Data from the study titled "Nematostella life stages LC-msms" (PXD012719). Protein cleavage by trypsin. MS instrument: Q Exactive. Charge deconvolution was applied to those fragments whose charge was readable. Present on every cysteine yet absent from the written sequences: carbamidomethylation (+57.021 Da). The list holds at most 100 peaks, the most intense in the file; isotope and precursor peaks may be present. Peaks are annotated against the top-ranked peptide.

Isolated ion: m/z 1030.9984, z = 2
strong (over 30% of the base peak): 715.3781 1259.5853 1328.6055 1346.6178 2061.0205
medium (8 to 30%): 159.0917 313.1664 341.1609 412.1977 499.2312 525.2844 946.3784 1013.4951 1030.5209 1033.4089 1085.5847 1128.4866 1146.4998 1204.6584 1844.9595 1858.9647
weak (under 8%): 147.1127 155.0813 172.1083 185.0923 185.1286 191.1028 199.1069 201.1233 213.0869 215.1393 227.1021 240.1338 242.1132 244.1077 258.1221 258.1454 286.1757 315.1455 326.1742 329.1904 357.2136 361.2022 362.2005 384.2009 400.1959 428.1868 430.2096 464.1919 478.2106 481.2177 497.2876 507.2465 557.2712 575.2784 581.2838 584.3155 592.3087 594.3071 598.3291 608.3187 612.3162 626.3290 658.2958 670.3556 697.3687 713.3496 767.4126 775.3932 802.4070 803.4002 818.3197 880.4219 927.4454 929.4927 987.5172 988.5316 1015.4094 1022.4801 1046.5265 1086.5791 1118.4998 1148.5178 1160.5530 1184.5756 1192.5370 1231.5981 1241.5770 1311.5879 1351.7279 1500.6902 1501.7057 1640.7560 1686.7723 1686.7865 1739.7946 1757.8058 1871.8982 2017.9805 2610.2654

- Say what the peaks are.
  - y2+ +TA, 191.1028
- y7+, 715.3781
- y8+ +S, 802.4070
- b6+, 658.2958
- b7+ +C, 818.3197
- b9+ +GA, 946.3784
- b10+ +S, 1033.4089
- b11+ +L, 1146.4998
- b12+ +L, 1259.5853
- b13+ +S, 1346.6178
- b15+ +PG, 1500.6902
- b16+ +W, 1686.7723
- b17+ +A, 1757.8058
- y3-H2O+, 286.1757
- y4-H2O+, 357.2136
- y7-H2O+, 697.3687
- b10-H2O+, 1015.4094
- b11-H2O+, 1128.4866
- b12-H2O+, 1241.5770
- b13-H2O+, 1328.6055
- b17-H2O+, 1739.7946
- a11+, 1118.4998
- precursor-NH3++, 1022.4801
- int. SPG, 242.1132
- int. GWA, 315.1455
- int. PGW, 341.1609
- int. PGWA, 412.1977
- int. PGWAL, 525.2844
- int. PGWALT, 626.3290
- immonium W, 159.0917
- b15+ iso1, 1501.7057

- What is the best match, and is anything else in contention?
  VYGSHNCGASLLSPGWALTA (prob. 0.99)

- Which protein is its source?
  Peptidase S1 domain-containing protein (NEMVEDRAFT_v1g199428, A7RMT5), residues 50 to 69.